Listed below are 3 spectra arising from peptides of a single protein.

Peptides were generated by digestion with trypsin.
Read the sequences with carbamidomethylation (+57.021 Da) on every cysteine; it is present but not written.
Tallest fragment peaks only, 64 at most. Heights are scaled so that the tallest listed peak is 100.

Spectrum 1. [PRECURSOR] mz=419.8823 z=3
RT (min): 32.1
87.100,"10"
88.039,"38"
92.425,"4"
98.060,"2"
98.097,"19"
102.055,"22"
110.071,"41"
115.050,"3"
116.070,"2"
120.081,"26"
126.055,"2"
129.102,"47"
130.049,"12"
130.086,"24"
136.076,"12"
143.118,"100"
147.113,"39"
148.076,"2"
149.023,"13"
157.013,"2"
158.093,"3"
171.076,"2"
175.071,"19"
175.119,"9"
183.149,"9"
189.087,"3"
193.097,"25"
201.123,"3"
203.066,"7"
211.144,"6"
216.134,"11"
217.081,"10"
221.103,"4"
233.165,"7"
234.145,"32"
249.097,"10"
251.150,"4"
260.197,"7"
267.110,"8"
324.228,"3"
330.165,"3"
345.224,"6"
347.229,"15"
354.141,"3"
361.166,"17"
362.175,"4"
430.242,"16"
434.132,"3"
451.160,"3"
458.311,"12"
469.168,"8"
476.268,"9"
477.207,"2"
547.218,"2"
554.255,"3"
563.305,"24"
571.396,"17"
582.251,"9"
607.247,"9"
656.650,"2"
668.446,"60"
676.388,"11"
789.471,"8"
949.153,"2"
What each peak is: 88.039 = a1; 102.055 = imm(E); 110.071 = imm(H); 129.102 = y1-H2O; 130.086 = y1-NH3; 147.113 = y1; 175.071 = a2; 203.066 = b2; 216.134 = y2-H2O; 234.145 = y2; 330.165 = LSE internal; 347.229 = y3; 354.141 = SEH internal; 451.160 = b4-H2O; 469.168 = b4; 476.268 = y4; 554.255 = a5; 563.305 = y5; 582.251 = b5; 676.388 = y6; 789.471 = y7
Proposed peptide: DSEHLLSELSK
Probability correct: 99%

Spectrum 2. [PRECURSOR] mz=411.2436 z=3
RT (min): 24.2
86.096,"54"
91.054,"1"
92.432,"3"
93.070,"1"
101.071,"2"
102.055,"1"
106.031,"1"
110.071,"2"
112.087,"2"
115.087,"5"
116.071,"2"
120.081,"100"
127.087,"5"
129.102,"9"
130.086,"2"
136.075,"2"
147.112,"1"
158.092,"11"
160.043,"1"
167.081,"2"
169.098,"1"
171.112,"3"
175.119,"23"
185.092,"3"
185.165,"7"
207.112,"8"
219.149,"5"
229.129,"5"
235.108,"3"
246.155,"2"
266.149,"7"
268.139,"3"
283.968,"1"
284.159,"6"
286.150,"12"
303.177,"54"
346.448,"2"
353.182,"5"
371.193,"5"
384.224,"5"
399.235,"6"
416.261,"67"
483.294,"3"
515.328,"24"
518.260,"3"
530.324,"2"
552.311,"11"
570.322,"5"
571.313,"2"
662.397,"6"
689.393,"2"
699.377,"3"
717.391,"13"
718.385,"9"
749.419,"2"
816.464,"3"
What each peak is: 86.096 = imm(L/I); 112.087 = imm(R-NH3); 120.081 = imm(F); 158.092 = y1-NH3; 167.081 = PS-H2O internal; 169.098 = AP internal; 171.112 = LG internal; 175.119 = y1; 185.092 = PS internal; 207.112 = SF-CO internal; 229.129 = y2-NH3; 235.108 = SF internal; 246.155 = y2; 266.149 = PSV-H2O internal; 284.159 = PSV internal; 286.150 = y3-NH3; 303.177 = y3; 371.193 = PSVS internal; 384.224 = b4; 399.235 = y4-NH3; 416.261 = y4; 483.294 = b5; 515.328 = y5; 518.260 = PSVSF internal; 552.311 = y11++; 570.322 = b6; 662.397 = y6; 689.393 = a7; 699.377 = b7-H2O; 717.391 = b7; 816.464 = b8
Proposed peptide: KAPSVSFVLGAR
Probability correct: 99%

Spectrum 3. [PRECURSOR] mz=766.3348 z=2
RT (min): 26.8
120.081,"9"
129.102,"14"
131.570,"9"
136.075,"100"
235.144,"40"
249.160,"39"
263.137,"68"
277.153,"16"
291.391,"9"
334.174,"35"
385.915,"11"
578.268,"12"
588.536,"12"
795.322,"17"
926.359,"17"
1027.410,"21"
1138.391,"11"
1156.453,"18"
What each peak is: 136.075 = imm(Y); 235.144 = a2; 249.160 = YI-CO internal; 263.137 = b2; 277.153 = YI internal; 578.268 = y5; 795.322 = y7; 926.359 = y8; 1027.410 = y9; 1156.453 = y10
Proposed peptide: VYIETMGCAMNSR
Probability correct: 90%

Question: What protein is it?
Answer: tRNA-2-methylthio-N(6)-dimethylallyladenosine synthase (miaB, P56131, Helicobacter pylori).

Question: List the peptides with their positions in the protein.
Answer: VYIETMGCAMNSR (3-15), DSEHLLSELSK (16-26), KAPSVSFVLGAR (90-101).

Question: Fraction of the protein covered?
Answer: 36 of its 437 residues (8%).